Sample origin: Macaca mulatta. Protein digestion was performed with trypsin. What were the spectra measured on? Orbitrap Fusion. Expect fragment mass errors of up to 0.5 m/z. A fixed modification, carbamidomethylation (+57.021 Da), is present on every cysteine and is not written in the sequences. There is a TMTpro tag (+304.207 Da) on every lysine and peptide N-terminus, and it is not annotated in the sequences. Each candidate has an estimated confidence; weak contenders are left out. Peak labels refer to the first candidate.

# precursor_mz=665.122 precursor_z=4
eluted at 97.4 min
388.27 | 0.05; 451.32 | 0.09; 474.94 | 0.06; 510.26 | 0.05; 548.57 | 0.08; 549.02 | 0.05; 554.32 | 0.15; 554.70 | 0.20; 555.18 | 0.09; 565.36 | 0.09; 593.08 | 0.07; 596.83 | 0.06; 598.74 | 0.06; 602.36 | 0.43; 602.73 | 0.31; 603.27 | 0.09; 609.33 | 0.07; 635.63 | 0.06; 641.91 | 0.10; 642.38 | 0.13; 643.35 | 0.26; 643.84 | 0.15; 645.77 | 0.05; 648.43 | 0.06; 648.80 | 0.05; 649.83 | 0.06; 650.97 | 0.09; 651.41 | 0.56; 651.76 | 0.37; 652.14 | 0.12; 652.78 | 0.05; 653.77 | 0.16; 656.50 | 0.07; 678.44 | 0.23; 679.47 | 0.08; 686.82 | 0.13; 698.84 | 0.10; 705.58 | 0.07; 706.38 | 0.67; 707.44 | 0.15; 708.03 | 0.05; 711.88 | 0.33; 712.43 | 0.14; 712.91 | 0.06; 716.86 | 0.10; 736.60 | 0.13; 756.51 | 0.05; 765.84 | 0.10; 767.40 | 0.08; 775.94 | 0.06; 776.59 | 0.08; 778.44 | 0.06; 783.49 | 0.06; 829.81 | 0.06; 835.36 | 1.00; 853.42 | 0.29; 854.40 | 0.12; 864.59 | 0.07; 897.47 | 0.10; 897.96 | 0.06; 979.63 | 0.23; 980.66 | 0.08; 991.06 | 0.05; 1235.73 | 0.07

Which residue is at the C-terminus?
Arginine (R).

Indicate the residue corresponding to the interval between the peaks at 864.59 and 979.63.
Taking the difference yields 115.04, in agreement with aspartate (D), residue mass 115.03.

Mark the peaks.
ion	m/z
y4	510.26
b2	565.36
b9^3+	602.36
y5	609.33
y8^2+	643.35
b10^3+	651.41
b3	678.44
b3 isotope	679.47
b8^2+	686.82
y6	706.38
y6 isotope	707.44
y9^2+	711.88
b12^3+	716.86
b13^3+	765.84
y10^2+	775.94
y7-18	835.36
y7	853.42
y7 isotope	854.40
b4	864.59
y12^2+	897.47
b5	979.63
b5 isotope	980.66
b7	1235.73

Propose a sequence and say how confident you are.
FLLWDQQHKFPVFMGR, 99%

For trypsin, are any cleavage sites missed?
Number missed: 1, directly after K9.

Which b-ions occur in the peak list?
b2, b3, b4, b5, b7, b8, b9, b10, b12 and b13.

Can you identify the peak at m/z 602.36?
mz=602.36; ion=b9^3+; description=the first 9 residues (FLLWDQQHK), charge 3+

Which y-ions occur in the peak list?
y4, y5, y6, y7, y8, y9, y10 and y12.